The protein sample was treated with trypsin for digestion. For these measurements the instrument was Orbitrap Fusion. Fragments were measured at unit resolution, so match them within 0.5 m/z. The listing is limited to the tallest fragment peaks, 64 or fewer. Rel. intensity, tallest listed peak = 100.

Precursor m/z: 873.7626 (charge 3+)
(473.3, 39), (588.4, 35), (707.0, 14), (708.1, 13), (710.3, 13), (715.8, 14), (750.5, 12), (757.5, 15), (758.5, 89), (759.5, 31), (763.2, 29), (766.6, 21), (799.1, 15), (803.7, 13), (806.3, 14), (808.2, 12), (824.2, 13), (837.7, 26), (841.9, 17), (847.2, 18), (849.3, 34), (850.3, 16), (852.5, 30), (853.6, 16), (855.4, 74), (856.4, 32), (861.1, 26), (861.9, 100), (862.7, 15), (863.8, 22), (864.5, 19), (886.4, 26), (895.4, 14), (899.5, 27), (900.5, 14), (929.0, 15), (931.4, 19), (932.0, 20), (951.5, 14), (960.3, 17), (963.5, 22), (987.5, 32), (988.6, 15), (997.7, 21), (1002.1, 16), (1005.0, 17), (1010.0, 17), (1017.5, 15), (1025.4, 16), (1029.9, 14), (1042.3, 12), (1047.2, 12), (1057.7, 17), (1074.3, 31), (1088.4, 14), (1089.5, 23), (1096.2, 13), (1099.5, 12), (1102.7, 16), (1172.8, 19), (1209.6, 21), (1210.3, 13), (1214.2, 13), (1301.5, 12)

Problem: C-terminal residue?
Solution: Arginine (R).

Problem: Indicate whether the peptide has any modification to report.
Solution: None.

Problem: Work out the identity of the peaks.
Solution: y5+ = 473.3; y6+ +D = 588.4; y8+ +GL = 758.5; y9+ +Q = 886.4; y10+ +T = 987.5; y17++ = 861.1; b9+ = 899.5; b11+ +GT = 1057.7; b15++ = 766.6; b18++ +TTQ = 931.4; b19++ +G = 960.3; b21++ +LD = 1074.3; b22++ +G = 1102.7; y8+ isotope = 759.5; b9+ isotope = 900.5; y10+ isotope = 988.6

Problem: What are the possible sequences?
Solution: VDKGTVDLAGTDEETTTQGLDGLGAR, 0.99

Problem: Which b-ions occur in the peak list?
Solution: b9, b11, b15, b18, b19, b21 and b22.

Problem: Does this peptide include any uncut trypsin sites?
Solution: 1 altogether: after K3.